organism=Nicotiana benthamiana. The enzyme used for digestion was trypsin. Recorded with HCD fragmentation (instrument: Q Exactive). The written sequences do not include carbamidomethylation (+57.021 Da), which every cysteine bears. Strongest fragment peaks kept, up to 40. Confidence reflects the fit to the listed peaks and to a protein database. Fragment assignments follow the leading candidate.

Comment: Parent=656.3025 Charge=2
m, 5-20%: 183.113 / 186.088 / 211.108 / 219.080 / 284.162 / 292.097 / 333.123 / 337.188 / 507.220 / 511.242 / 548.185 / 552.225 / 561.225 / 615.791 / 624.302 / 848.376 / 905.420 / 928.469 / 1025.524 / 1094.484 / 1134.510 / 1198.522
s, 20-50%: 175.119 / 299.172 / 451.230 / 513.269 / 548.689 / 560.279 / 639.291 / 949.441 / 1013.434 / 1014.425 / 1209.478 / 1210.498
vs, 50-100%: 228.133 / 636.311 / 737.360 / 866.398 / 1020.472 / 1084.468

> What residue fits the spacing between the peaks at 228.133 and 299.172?
Spacing 71.039 -> alanine (A), residue mass 71.037.

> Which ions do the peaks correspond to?
| m/z | ion |
|---|---|
| 175.119 | y1 |
| 451.230 | y3 |
| 636.311 | y5 |
| 737.360 | y6 |
| 866.398 | y7 |
| 1013.434 | y8 |
| 507.220 | y8²⁺ |
| 1084.468 | y9 |
| 1198.522 | y10 |
| 228.133 | b2 |
| 299.172 | b3 |
| 848.376 | y7-H2O |
| 949.441 | y8-CH4SO |
| 1020.472 | y9-CH4SO |
| 1134.510 | y10-CH4SO |
| 211.108 | b2-NH3 |
| 624.302 | prec-CH4SO²⁺ |
| 186.088 | int NA |
| 219.080 | int AM(+15.99) |
| 333.123 | int NAM(+15.99) |

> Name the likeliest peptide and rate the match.
INAM(+15.99)ETGQFER
Confidence: 0.99

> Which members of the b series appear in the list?
b2 and b3.

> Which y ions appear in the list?
y1, y3, y5, y6, y7, y8, y9 and y10.

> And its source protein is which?
UPF0051 protein ABCI8, chloroplastic-like (LOC104236728, A0A1U7XRC4, Nicotiana sylvestris), residues 277 to 287; the same sequence is also encoded elsewhere (other genes: 5).